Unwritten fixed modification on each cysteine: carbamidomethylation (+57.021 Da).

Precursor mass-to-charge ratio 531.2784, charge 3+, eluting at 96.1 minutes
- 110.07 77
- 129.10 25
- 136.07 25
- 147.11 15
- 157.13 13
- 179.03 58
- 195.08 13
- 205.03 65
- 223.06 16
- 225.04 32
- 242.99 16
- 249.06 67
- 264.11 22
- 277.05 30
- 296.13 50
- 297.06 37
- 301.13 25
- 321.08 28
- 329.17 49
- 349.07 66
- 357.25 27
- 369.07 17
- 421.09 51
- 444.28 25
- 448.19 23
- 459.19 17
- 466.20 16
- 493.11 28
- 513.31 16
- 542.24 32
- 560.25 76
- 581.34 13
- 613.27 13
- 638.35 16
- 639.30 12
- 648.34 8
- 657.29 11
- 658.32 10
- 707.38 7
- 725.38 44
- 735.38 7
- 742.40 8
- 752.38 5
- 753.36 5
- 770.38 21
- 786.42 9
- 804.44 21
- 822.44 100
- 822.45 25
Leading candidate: TGHYTPLPSGHSPLK [0.99]
PTMs: none
Formula: C72H110N20O21
Calculated monoisotopic mass: 1590.8154 Da
Share of listed intensity explained: 38%
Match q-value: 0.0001
Order not shown by the fragments: T1-H3, P13-L14
Matched peaks:
110.07 → immonium H
136.07 → immonium Y
147.11 → y(1)
296.13 → b(3)
357.25 → y(3)
444.28 → y(4)
459.19 → b(4)
466.20 → internal PSGHS
542.24 → b(5)-H2O
560.25 → b(5)
581.34 → y(5)
638.35 → y(6)
639.30 → b(6)-H2O
657.29 → b(6)
707.38 → y(7)-H2O
725.38 → y(7)
752.38 → b(7)-H2O
770.38 → b(7)
804.44 → y(8)-H2O
822.45 → y(8)

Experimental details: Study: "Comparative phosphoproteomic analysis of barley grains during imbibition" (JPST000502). Sample details: organism: Hordeum vulgare; strain: Golden Promise; material: embryo; extract: phosphopeptide enrichment (HAMMOC, titania). Enzymatic digestion was performed using trypsin. Acquired on TripleTOF 5600.